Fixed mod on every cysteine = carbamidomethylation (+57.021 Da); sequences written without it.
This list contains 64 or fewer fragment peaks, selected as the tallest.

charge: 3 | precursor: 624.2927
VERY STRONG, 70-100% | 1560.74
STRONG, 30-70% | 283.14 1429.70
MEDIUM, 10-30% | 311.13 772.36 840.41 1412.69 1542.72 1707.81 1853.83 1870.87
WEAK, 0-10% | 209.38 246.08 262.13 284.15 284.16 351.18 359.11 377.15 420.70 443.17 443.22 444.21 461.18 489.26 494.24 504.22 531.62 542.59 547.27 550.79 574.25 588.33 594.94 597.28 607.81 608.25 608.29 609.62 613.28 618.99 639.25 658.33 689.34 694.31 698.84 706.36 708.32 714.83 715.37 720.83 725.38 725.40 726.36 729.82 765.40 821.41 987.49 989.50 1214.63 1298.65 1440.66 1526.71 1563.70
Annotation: 1560.74 y13, 1429.70 y12, 283.14 a2, 1707.81 y14, 1870.87 prec, 1542.72 y13-18, 772.36 y13-17^2, 311.13 b2, 840.41 y7, 1412.69 y12-17, 658.33 y11^2, 607.81 y10^2, 489.26 y4, 1298.65 y11-17, 550.79 y9^2, 987.49 y8, 588.33 y5, 725.40 y6, 461.18 int MNTN, 351.18 int HVN, 420.70 y7^2, 262.13 y2, 706.36 y12-18^2, 494.24 y8^2, 639.25 b5-18
ID: YFMNTNLFDHVNIDK - firm, 99%
Molecular formula: C85H123N21O25S | Intensity explained: 76% | Observed mass: 1869.856 Da | Order not fixed by the main ion series: N12-I13, D14-K15

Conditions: Enzyme used for proteolysis: trypsin.